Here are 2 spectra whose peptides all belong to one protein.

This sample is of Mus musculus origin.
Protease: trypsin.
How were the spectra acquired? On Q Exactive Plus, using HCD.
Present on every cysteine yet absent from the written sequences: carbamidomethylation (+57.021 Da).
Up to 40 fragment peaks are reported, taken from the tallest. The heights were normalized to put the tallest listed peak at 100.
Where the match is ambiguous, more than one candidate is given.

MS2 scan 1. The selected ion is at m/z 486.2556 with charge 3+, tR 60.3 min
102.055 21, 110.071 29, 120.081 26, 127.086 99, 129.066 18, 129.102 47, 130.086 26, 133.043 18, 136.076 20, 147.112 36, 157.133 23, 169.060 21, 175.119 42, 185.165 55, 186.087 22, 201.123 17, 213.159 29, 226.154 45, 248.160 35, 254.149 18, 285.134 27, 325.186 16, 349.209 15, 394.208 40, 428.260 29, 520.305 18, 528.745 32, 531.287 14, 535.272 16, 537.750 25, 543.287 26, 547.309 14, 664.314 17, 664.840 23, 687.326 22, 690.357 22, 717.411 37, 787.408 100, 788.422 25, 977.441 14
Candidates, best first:
  VLVAPPSEEAN(deam)TTK, probability 0.95
Ion assignments:
147.112 y1
248.160 y2
349.209 y3
535.272 y5
664.314 y6
977.441 y9
537.750 y10^2
213.159 b2
129.102 y1-H2O
130.086 y1-NH3
528.745 y10-H2O^2
185.165 a2
102.055 imm. E

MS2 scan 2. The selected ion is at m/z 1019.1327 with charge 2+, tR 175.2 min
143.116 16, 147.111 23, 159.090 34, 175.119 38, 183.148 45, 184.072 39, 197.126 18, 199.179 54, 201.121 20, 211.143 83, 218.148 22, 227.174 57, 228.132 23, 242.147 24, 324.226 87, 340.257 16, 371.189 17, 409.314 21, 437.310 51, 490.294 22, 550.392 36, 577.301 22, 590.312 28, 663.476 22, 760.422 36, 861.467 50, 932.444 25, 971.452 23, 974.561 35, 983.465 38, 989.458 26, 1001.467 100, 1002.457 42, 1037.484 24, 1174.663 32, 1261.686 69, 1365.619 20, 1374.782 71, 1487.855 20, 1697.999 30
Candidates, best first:
  LILPLIISSLITGLSGLDAK, probability 0.99
Ion assignments:
147.111 y1
218.148 y2
590.312 y6
760.422 y8
861.467 y9
974.561 y10
1174.663 y12
1261.686 y13
1374.782 y14
1487.855 y15
1697.999 y17
227.174 b2
340.257 b3
437.310 b4
550.392 b5
663.476 b6
201.121 y2-NH3
199.179 a2
409.314 a4
183.148 int LP-CO
211.143 int LP
324.226 int ILP

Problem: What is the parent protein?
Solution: Excitatory amino acid transporter 2 (Slc1a2, P43006).

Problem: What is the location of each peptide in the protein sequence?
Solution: LILPLIISSLITGLSGLDAK (92-111), VLVAPPSEEANTTK (195-208).

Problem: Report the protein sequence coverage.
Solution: The peptides cover 34 of the 572 residues, i.e. 6%.